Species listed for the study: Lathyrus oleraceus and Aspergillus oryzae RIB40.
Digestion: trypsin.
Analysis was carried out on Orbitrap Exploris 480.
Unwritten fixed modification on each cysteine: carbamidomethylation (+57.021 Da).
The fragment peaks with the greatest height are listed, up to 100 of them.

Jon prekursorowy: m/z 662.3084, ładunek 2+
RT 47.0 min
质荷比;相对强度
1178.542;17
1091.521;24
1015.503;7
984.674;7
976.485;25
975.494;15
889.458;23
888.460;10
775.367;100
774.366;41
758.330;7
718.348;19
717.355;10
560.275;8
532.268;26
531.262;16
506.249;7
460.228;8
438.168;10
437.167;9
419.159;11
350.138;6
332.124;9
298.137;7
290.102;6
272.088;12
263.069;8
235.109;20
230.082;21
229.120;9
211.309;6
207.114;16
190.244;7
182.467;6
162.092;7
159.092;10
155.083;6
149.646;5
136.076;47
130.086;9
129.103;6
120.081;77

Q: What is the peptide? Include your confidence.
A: FSDSIGWANNGR
ID confidence: 0.99

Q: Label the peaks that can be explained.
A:
460.228 y4
531.262 y5
717.355 y6
774.366 y7
235.109 b2
350.138 b3
437.167 b4
332.124 b3-H2O
419.159 b4-H2O
207.114 a2
272.088 int. SDS-H2O
290.102 int. SDS
120.081 imm. F
159.092 imm. W

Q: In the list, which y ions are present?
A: y4, y5, y6 and y7.

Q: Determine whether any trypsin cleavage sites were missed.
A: Missed cleavages: none.

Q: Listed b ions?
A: b2, b3 and b4.